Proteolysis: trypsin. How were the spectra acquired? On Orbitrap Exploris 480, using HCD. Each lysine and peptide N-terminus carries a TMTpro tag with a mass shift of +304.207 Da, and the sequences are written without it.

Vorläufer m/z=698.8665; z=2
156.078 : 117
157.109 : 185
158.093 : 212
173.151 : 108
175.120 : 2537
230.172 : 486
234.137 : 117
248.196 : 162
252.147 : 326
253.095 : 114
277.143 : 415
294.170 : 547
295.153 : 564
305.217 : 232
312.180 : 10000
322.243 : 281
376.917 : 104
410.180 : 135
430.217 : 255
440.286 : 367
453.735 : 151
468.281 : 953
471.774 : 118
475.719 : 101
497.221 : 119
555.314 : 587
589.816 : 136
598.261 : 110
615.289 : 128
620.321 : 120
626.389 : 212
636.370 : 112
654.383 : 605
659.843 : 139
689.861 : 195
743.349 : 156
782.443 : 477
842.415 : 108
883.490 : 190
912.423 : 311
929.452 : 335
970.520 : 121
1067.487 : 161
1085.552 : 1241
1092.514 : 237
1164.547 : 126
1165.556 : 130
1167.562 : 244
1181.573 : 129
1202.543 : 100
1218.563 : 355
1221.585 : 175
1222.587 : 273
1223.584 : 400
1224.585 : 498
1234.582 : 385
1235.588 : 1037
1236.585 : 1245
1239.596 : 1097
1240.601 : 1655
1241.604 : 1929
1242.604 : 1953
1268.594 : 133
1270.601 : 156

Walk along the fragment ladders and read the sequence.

Neutral mass 1395.718 Da (precursor m/z 698.8665, 2+).

The y series is read from the C-terminus and starts from water plus a proton (19.018):
y1 175.120: +156.102 = R
y2 312.180: +137.060 = H
y ion 615.289: +303.109 = an unresolved gap
y ion 743.349: +128.060 = Q
y ion 842.415: +99.066 = V
y ion 929.452: +87.037 = S
Delta (MH+ - last y): 467.27 = Y with the terminal +304.21

b ladder as read from the N-terminus, with a proton (1.007) as the base:
b1 468.281: +467.274 = Y with the terminal +304.21
b2 555.314: +87.033 = S
b3 654.383: +99.069 = V
b4 782.443: +128.060 = Q
b5 883.490: +101.047 = T
b6 970.520: +87.030 = S
b7 1085.552: +115.032 = D
From: last b ion; to: whole peptide (MH+ - H2O); difference: 293.16 = perhaps H + R (order unknown)

Matched to YSVQTSDHR, 1395.707 Da calc.

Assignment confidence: very high
Ions assigned:
157.11,y1-H2O
158.09,y1-NH3
175.12,y1
253.10,int(DH)
294.17,y2-H2O
295.15,y2-NH3
305.22,intact tag
312.18,y2
410.18,y3-NH3
440.29,a1
468.28,b1
555.31,b2
598.26,y5-NH3
615.29,y5
626.39,a3
636.37,b3-H2O
654.38,b3
689.86,p-H2O^2
743.35,y6
782.44,b4
842.42,y7
883.49,b5
912.42,y8-NH3
929.45,y8
970.52,b6
1085.55,b7